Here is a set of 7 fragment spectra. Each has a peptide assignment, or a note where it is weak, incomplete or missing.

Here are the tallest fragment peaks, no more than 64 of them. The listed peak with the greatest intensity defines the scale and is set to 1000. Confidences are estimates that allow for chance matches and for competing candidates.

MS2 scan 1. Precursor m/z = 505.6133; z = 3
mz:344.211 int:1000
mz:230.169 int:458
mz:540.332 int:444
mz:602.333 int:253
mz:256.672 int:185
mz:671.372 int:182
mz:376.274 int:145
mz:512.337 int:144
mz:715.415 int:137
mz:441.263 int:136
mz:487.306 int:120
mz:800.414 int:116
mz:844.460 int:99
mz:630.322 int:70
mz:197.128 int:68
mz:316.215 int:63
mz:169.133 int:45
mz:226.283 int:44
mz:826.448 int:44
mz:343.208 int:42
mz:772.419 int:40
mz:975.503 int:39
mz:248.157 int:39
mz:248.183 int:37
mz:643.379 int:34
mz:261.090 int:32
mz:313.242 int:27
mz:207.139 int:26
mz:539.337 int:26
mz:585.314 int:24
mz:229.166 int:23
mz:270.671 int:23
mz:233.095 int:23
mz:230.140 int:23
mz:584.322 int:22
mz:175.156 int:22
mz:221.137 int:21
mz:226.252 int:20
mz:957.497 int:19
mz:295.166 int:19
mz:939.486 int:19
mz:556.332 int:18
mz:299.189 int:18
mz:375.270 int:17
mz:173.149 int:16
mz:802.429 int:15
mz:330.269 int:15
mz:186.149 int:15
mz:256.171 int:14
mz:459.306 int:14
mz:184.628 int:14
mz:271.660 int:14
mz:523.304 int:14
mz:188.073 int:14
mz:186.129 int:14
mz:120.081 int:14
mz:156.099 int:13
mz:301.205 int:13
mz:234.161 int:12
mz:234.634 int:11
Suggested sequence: (+229.16)-NPVMELN(-17.03)EK(+229.16), 0.75
Peaks accounted for:
mz,ion
169.133,internal-PV-28
197.128,internal-PV
230.169,whole tag
233.095,internal-ME-28
261.090,internal-ME
316.215,a1
344.211,b1
376.274,y1
441.263,b2
487.306,y2-18
512.337,a3
523.304,b3-17
540.332,b3
584.322,y3-18
602.333,y3
643.379,a4
671.372,b4
715.415,y4
772.419,a5
800.414,b5
826.448,y5-18
844.460,y5
975.503,y6

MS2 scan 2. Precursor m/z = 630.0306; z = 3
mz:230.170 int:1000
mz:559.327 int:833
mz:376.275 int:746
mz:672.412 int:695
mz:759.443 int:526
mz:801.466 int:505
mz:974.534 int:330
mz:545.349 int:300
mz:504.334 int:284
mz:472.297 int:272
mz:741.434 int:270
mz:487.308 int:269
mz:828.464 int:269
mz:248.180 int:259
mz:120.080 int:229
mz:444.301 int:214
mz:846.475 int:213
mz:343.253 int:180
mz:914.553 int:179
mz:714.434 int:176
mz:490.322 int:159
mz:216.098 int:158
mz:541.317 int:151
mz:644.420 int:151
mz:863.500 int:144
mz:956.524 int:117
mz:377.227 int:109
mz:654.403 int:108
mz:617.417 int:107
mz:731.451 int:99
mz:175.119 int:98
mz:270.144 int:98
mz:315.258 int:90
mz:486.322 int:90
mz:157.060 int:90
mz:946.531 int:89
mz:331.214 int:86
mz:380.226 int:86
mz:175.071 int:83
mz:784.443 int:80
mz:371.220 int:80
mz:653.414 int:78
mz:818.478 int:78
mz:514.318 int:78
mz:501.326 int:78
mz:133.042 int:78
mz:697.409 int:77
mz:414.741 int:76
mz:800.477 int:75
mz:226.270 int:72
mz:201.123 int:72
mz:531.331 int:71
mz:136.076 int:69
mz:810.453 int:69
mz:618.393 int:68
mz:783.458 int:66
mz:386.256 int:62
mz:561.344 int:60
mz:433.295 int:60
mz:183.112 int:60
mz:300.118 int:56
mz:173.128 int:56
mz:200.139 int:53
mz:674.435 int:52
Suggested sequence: no confident match

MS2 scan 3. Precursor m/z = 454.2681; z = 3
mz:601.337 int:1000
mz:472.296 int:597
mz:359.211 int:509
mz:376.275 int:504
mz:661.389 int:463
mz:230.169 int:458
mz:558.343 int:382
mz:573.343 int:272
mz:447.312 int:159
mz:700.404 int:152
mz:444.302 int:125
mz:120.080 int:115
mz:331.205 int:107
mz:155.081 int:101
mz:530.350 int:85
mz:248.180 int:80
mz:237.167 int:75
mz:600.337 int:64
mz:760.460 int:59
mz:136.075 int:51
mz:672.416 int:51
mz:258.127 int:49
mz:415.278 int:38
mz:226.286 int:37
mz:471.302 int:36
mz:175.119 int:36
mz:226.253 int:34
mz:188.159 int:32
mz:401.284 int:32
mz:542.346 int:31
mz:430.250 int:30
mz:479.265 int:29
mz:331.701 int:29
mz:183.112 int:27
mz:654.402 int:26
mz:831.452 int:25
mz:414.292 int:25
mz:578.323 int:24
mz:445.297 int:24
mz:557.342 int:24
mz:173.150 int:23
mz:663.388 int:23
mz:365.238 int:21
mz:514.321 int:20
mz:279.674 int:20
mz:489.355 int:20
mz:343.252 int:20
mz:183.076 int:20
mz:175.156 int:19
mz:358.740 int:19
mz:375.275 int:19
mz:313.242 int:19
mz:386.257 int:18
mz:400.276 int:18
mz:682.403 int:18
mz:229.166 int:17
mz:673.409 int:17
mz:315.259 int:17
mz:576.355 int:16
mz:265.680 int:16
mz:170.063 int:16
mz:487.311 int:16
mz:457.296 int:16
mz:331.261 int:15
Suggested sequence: (+229.16)-ELEVMT(-18.01)AK(+229.16), 0.90
Precursor mass error: -1.0 ppm
Backbone bonds with an ion: 7 of 7
Peaks accounted for:
mz,ion
155.081,internal-T(-18.01)A
230.169,whole tag
265.680,y3^2
359.211,b1
376.275,y1
444.302,a2
447.312,y2
472.296,b2
530.350,y3
573.343,a3
601.337,b3
661.389,y4
672.416,a4
682.403,b4-18
700.404,b4
760.460,y5
831.452,b5

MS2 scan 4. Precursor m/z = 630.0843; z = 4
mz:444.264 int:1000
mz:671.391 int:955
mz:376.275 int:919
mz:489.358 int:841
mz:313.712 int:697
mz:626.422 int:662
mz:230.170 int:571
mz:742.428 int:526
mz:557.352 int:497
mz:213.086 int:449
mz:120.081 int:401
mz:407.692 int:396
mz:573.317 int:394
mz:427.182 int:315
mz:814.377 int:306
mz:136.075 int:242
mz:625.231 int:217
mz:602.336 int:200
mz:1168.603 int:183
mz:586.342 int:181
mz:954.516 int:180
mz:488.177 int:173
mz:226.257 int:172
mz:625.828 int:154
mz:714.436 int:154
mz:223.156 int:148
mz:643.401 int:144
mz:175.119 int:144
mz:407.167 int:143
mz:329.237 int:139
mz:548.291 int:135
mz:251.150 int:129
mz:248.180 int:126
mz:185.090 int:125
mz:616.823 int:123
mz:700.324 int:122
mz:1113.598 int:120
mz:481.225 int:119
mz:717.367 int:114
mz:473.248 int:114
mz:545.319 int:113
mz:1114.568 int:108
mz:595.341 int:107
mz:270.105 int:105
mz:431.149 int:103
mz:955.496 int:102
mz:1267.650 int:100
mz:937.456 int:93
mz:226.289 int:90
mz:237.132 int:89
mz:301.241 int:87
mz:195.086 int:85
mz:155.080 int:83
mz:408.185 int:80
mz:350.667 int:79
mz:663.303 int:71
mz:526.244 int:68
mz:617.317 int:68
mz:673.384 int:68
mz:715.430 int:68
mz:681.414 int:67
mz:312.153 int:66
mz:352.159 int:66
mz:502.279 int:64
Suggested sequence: (+229.16)-VDINAPDVDVHGPDW(+31.99)HLK(+229.16), 0.85
Precursor mass error: +0.6 ppm
Backbone bonds with an ion: 12 of 17
Peaks accounted for:
mz,ion
155.080,internal-GP
185.090,internal-PD-28
195.086,internal-HG
213.086,internal-PD
223.156,internal-HL-28
230.170,whole tag
237.132,internal-VH
251.150,internal-HL
301.241,a1
312.153,internal-PDV
313.712,y3^2
329.237,b1
352.159,internal-DVH
376.275,y1
407.167,internal-HGPD
427.182,internal-PDVD
444.264,b2
488.177,internal-GPDW(+31.99)
489.358,y2
548.291,y7-18^2
557.352,b3
616.823,y8-18^2
617.317,y8-17^2
625.828,y8^2
626.422,y3
671.391,b4
714.436,a5
742.428,b5
937.456,b15-18^2
954.516,b7
1113.598,y7
1168.603,b9

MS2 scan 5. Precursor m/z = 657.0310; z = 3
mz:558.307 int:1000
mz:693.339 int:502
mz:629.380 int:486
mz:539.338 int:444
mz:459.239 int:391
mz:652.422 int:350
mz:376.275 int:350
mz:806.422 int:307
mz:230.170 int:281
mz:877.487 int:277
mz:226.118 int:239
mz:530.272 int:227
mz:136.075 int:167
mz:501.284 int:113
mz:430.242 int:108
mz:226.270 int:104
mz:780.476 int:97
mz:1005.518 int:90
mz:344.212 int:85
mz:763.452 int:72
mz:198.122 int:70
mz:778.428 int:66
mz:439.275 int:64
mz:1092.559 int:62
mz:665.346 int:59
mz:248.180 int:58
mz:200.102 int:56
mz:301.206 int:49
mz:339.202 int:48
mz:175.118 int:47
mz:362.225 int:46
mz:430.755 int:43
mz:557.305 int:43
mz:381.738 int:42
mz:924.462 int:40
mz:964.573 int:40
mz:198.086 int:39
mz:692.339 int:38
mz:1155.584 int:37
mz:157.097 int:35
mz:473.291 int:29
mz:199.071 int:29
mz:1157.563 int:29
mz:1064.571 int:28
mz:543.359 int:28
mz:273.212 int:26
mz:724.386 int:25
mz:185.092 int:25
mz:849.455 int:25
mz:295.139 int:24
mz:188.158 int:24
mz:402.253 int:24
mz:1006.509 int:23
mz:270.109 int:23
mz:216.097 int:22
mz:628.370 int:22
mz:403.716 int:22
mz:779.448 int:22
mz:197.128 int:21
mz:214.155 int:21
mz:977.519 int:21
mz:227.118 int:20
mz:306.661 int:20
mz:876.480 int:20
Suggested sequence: (+229.16)-NN(+0.98)AYLAQSPQLYK(+229.16), 0.95
Precursor mass error: -0.5 ppm
Backbone bonds with an ion: 11 of 12
Peaks accounted for:
mz,ion
136.075,imm(Y)
157.097,internal-SP-28
185.092,internal-SP
198.086,internal-QS-18
198.122,internal-PQ-28
200.102,internal-AQ
216.097,internal-QS
226.118,internal-PQ
230.170,whole tag
339.202,internal-PQL
344.212,b1
376.275,y1
430.755,y5-17^2
459.239,b2
530.272,b3
539.338,y2
652.422,y3
665.346,a4
693.339,b4
763.452,y4-17
778.428,a5
780.476,y4
806.422,b5
964.573,y6
977.519,a7
1005.518,b7
1092.559,b8

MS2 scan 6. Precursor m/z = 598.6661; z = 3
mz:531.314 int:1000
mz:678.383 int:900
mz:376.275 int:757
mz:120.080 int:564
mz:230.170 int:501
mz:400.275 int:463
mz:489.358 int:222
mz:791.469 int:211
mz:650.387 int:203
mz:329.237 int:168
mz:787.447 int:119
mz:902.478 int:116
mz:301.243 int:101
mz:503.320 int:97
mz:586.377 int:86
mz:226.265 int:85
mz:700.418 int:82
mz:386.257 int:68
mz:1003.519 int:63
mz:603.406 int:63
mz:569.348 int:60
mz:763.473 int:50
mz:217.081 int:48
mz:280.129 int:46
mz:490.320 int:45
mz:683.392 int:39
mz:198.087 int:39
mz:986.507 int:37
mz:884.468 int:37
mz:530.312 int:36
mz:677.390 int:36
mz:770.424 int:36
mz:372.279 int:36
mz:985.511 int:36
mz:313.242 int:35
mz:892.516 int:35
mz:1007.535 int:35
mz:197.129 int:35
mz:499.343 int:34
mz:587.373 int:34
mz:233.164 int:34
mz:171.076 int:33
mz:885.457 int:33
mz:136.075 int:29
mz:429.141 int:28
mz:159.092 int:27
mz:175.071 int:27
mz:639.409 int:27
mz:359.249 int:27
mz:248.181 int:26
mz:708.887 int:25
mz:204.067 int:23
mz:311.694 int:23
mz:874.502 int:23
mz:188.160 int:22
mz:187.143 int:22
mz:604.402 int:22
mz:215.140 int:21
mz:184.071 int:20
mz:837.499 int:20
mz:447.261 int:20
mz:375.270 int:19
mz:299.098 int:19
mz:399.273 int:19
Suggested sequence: (+229.16)-VAMFLTDSNN(-17.03)IK(+229.16), 0.55; or (+229.16)-VAMFLTDSN(-17.03)NIK(+229.16), 0.20
Peaks accounted for for the first candidate:
mz,ion
120.080,imm(F)
187.143,internal-LT-28
197.129,internal-LT-18
215.140,internal-LT
217.081,internal-TD
230.170,whole tag
299.098,internal-SNN(-17.03)
301.243,a1
329.237,b1
359.249,y1-17
372.279,a2
376.275,y1
400.275,b2
489.358,y2
503.320,a3
531.314,b3
569.348,y3-17
586.377,y3
650.387,a4
678.383,b4
683.392,y4-17
700.418,y4
763.473,a5
770.424,y5-17
787.447,y5
791.469,b5
874.502,b6-18
884.468,y6-18
885.457,y6-17
892.516,b6
902.478,y6
985.511,y7-18
986.507,y7-17
1003.519,y7
1007.535,b7

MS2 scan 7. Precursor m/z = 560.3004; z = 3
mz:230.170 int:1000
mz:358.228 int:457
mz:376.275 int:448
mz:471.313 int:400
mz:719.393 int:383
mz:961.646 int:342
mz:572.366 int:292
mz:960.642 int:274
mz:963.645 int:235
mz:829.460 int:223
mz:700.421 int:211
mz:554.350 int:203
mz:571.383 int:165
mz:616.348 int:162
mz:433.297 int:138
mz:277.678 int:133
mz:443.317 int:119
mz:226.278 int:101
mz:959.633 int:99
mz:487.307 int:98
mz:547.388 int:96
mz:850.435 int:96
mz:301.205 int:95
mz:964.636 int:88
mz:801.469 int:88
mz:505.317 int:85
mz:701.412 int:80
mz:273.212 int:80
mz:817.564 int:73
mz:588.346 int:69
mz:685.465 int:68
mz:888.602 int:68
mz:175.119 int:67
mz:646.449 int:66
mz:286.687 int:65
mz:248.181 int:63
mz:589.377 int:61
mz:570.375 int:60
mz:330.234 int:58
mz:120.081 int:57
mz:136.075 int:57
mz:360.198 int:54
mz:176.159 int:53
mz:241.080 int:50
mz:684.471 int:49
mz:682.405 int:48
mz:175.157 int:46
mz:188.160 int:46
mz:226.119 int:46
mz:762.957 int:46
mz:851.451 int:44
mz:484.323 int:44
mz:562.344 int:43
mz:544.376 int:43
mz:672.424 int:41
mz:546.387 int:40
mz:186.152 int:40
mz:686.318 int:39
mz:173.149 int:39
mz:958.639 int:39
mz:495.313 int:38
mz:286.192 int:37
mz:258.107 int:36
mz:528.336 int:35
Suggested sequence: (+229.16)-QLTQEMMT(-18.01)EK(+229.16), 0.90
Precursor mass error: -2.5 ppm
Backbone bonds with an ion: 9 of 9
Peaks accounted for:
mz,ion
230.170,whole tag
258.107,internal-QE
330.234,a1
358.228,b1
360.198,y4^2
376.275,y1
443.317,a2
471.313,b2
487.307,y2-18
505.317,y2
554.350,b3-18
572.366,b3
588.346,y3
672.424,a4
682.405,b4-18
700.421,b4
719.393,y4
801.469,a5
829.460,b5
850.435,y5

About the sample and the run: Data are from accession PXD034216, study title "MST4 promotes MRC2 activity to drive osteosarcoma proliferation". Sample organism: Homo sapiens. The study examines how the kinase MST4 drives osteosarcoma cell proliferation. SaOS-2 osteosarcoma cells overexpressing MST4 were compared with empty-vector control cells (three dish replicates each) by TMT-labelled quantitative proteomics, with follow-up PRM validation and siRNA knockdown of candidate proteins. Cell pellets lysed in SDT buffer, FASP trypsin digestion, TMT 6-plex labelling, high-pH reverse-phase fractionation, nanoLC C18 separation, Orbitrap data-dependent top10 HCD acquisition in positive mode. Proteins were proteolysed with trypsin. Fragmentation: HCD; instrument: Orbitrap Fusion.